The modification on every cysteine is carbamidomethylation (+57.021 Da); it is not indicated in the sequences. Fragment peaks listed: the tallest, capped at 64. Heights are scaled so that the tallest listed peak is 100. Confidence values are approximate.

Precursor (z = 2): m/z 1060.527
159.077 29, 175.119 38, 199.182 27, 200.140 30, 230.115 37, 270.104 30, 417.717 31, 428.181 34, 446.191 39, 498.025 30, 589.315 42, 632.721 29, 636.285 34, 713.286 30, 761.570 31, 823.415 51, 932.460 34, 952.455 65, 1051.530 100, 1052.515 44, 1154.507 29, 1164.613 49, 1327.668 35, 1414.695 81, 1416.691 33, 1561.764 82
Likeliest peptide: SAATDIFSYLVEFSPSMVR
Conf.: confident
Intensity explained: 62%; Cleavages seen: 12 of 18; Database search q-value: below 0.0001; From protein: Serine/threonine-protein phosphatase 4 regulatory subunit 3B (PPP4R3B, Q5MIZ7); Residues: 381-399; Residues the ladder does not order: S1-A2, T4-D5, F13-S14, P15-V18
Marked peaks:
1051.530	y9
1561.764	y13
1414.695	y12
952.455	y8
823.415	y7
1164.613	y10
589.315	y5
446.191	b5
175.119	y1
230.115	b3
1327.668	y11
428.181	b5-H2O
159.077	b2

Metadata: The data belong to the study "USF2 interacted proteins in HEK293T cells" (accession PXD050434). The sample was taken from Homo sapiens. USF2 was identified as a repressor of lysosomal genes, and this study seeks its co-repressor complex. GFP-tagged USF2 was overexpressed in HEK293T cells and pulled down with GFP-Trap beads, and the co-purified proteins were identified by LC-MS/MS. Sample conditions: strain: HEK293T; material: cells; genotype: overexpression of GFP-USF2; treatment: GFP-Trap pull-down (bait GFP-USF2); extract: GFP-Trap eluate. Proteolysis: trypsin. The instrument was Orbitrap Exploris 240, and the fragmentation method was HCD.